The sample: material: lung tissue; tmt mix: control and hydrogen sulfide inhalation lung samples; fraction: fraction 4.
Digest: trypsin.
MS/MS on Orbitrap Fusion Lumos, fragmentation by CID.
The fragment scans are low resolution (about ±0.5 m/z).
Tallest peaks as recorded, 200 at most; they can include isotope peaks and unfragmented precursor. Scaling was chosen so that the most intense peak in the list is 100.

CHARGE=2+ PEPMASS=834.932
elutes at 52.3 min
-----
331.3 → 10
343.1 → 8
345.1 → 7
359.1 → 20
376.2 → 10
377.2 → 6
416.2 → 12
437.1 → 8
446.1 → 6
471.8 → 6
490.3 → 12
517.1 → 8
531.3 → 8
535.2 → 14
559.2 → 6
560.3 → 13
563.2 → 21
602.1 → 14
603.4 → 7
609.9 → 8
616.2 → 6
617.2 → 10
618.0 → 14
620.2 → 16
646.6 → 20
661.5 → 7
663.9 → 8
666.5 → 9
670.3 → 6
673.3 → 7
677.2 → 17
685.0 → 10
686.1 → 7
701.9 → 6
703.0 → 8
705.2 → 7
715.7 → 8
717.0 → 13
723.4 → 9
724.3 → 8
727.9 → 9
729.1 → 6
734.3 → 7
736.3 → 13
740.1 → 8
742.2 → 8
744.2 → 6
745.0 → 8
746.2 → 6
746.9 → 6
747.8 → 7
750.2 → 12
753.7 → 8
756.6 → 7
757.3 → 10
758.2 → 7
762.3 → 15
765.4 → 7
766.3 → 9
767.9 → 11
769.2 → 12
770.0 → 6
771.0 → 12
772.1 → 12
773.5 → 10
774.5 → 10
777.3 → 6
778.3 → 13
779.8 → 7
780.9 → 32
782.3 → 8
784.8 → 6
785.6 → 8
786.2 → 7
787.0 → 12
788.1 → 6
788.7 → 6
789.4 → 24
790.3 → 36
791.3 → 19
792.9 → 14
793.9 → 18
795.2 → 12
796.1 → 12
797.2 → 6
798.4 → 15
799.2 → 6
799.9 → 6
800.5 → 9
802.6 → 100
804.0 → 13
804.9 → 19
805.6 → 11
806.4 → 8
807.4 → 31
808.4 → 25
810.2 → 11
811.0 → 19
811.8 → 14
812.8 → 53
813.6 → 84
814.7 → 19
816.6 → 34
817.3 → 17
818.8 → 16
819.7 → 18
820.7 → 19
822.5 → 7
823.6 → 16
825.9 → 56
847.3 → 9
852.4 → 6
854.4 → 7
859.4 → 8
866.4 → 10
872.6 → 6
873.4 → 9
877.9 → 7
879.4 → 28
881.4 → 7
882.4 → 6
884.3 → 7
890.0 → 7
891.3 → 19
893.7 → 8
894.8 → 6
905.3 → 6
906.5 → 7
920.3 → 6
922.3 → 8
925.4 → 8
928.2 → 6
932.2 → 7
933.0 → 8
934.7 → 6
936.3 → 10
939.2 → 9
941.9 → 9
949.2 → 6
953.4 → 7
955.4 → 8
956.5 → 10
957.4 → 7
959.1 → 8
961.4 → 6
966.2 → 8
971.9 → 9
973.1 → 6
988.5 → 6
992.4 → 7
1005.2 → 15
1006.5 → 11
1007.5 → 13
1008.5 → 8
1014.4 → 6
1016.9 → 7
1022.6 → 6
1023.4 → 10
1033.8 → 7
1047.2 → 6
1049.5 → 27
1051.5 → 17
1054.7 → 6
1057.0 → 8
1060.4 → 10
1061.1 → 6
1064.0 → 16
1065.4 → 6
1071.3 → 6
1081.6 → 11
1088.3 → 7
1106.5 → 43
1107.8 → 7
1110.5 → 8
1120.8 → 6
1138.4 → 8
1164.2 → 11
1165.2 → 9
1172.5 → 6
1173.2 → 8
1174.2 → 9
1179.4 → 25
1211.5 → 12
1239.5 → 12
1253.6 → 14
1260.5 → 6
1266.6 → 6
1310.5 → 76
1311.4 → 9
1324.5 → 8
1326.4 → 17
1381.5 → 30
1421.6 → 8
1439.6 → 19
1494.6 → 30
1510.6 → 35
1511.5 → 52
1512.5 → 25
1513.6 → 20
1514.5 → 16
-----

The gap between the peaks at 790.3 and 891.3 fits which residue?
Subtraction gives 101.0, which matches the residue mass of threonine (T) (101.0).

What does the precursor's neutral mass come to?
The value is 1667.849 Da, the product of (m/z − 1.00728) and 2.

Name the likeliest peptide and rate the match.
[TMT6plex]-EGFGGLTC[Carbamidomethyl]STAAIR (confidence 0.99)

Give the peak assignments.
359.1 -> y_3 or b_1; 416.2 -> b_2; 531.3 -> y_5; 535.2 -> a_3; 563.2 -> b_3; 620.2 -> b_4; 677.2 -> b_5; 762.3 -> a_6; 778.3 -> y_7; 790.3 -> b_6; 791.3 -> b_6 iso1; 825.9 -> precursor-18(2+); 873.4 -> b_7-18; 879.4 -> y_8; 891.3 -> b_7; 992.4 -> y_9; 1049.5 -> y_10; 1106.5 -> y_11; 1138.4 -> b_9; 1239.5 -> b_10; 1253.6 -> y_12; 1310.5 -> y_13; 1311.4 -> y_13 iso1; 1381.5 -> b_12; 1494.6 -> b_13